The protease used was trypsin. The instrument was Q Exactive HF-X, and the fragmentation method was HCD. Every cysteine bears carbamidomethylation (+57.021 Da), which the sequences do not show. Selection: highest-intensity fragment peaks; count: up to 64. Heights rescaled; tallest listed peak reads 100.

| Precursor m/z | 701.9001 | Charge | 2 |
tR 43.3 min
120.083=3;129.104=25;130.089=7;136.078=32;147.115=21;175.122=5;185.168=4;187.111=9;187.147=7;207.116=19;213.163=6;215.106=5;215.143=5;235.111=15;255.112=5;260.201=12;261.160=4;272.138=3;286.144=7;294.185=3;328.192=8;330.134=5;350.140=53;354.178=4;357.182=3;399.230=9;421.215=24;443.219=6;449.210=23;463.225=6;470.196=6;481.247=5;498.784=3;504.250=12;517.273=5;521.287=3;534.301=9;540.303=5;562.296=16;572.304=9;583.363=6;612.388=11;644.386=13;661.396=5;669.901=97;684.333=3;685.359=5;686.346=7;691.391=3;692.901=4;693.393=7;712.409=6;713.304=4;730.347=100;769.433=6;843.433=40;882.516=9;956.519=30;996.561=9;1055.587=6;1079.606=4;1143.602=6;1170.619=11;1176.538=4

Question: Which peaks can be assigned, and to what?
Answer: 147.115 -> y(1) +K; 260.201 -> y(2) +I; 521.287 -> y(4) +NM[Oxidation]; 691.391 -> y(6) +GI; 644.386 -> y(11)^2; 272.138 -> b(2) +DR; 583.363 -> b(5) +VIV; 712.409 -> b(6) +E; 769.433 -> b(7) +G; 882.516 -> b(8) +I; 996.561 -> b(9) +N; 498.784 -> b(9)^2; 1143.602 -> b(10) +M[Oxidation]; 572.304 -> b(10)^2; 129.104 -> y(1)-H2O; 130.089 -> y(1)-NH3; 612.388 -> y(11)-CH4SO^2; 255.112 -> b(2)-NH3; 1079.606 -> b(10)-CH4SO; 669.901 -> prec-CH4SO^2; 693.393 -> prec-NH3^2

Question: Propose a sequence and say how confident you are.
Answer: DRVIVEGINM[Oxidation]IK - 0.99

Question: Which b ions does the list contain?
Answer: b2, b5, b6, b7, b8, b9 and b10.

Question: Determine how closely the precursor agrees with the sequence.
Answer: The error is +14.7 ppm relative to the theoretical m/z of 701.8898.